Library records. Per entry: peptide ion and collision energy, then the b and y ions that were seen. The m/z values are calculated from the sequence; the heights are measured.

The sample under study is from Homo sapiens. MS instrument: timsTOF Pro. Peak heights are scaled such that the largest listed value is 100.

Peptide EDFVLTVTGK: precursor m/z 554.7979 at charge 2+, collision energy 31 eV
245.077 / 40% "b2", 305.182 / 33% "y3", 392.145 / 100% "b3",
404.250 / 47% "y4", 505.298 / 47% "y5", 604.298 / 27% "b5",
618.382 / 43% "y6", 717.451 / 46% "y7"

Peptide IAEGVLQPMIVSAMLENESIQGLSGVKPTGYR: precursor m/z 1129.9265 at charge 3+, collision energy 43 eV
470.261 / 100% "b5", 711.404 / 64% "b7", 1151.649 / 44% "b11",
1262.685 / 45% "y12", 1339.188 / 49% "y25++", 1403.217 / 49% "y26++"

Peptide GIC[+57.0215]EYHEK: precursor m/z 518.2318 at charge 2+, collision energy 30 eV
276.155 / 78% "y2", 413.214 / 71% "y3", 576.278 / 66% "y4",
705.320 / 100% "y5", 865.351 / 70% "y6", 889.351 / 45% "b7"

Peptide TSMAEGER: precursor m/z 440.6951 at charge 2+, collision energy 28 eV
361.183 / 87% "y3", 490.226 / 67% "y4", 561.263 / 100% "y5",
692.303 / 74% "y6", 779.335 / 12% "y7"

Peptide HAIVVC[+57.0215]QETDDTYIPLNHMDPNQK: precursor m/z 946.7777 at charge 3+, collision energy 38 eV
209.103 / 41% "b2", 322.187 / 32% "b3", 389.214 / 30% "y3",
421.256 / 67% "b4", 469.232 / 15% "b8++", 486.267 / 43% "y4",
492.222 / 46% "y8++", 520.324 / 37% "b5", 597.290 / 57% "y10++",
653.832 / 74% "y11++", 680.355 / 49% "b6", 685.306 / 49% "b12++",
732.334 / 31% "y6", 766.838 / 42% "b13++", 808.413 / 35% "b7",
928.448 / 54% "b16++", 951.439 / 100% "y16++", 983.436 / 42% "y8",
1015.960 / 58% "y17++", 1038.504 / 16% "b9", 1153.531 / 50% "b10",
1160.004 / 43% "y19++", 1177.033 / 33% "b20++", 1193.573 / 68% "y10",
1209.539 / 61% "y20++", 1259.073 / 44% "y21++", 1268.558 / 54% "b11",
1282.581 / 53% "b22++", 1306.657 / 20% "y11", 1315.615 / 5% "y22++",
1369.605 / 30% "b12"

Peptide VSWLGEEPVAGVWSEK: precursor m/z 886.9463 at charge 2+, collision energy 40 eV
363.187 / 42% "y3", 373.187 / 98% "b3", 486.271 / 62% "b4",
543.293 / 47% "b5", 549.267 / 66% "y4", 648.335 / 13% "y5",
672.335 / 43% "b6", 705.357 / 57% "y6", 776.394 / 54% "y7",
801.378 / 38% "b7", 898.430 / 65% "b8", 972.515 / 100% "y9",
1068.536 / 43% "b10", 1101.557 / 55% "y10", 1230.600 / 53% "y11",
1287.622 / 74% "y12", 1626.780 / 35% "b15"